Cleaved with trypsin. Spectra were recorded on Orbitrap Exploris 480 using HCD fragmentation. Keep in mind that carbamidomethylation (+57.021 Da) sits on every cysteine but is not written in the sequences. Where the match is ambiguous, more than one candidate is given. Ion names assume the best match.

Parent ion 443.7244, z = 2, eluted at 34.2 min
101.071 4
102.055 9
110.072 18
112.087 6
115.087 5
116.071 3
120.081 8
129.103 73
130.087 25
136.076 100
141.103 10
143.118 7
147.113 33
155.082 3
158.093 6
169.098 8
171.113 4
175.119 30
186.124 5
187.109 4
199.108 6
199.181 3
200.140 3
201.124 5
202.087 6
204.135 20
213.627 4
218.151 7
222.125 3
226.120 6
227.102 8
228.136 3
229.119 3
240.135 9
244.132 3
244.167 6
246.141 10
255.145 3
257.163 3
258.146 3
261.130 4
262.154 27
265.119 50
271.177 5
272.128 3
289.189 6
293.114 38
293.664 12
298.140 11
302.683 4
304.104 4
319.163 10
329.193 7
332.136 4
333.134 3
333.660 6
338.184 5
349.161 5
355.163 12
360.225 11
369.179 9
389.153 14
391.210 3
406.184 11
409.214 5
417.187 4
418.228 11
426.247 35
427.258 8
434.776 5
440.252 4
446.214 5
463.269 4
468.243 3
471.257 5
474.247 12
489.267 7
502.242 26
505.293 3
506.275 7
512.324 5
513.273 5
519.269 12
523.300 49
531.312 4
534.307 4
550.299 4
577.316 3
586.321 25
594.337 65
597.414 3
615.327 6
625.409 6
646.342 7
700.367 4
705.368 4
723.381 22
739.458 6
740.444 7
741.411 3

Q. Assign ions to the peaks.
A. 175.119 [y1 +R] | 329.193 [y3 +GP] | 426.247 [y4 +P] | 213.627 [y4^2] | 523.300 [y5 +P] | 262.154 [y5^2] | 594.337 [y6 +A] | 723.381 [y7 +E] | 293.114 [b2 +YE] | 158.093 [y1-NH3] | 255.145 [y2-NH3] | 506.275 [y5-NH3] | 577.316 [y6-NH3] | 705.368 [y7-H2O] | 265.119 [a2] | 141.103 [int AP-CO] | 155.082 [int PG] | 169.098 [int AP] | 298.140 [int EAP] | 102.055 [E immonium] | 112.087 [R-NH3 immonium] | 136.076 [Y immonium]

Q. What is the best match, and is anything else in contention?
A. YEAPPGPR
Estimated confidence: almost certain
Other contenders: none

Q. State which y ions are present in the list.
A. y1, y3, y4, y5, y6 and y7.

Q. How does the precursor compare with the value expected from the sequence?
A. By calculation the m/z is 443.7245, which means an error of -0.2 ppm.

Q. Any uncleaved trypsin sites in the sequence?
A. Zero missed sites.

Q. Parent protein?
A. Phosphatidylinositol 4-kinase type 2 (A0A8R2QWL4), residues 286 to 293 (not unique: other genes encoding it, 1).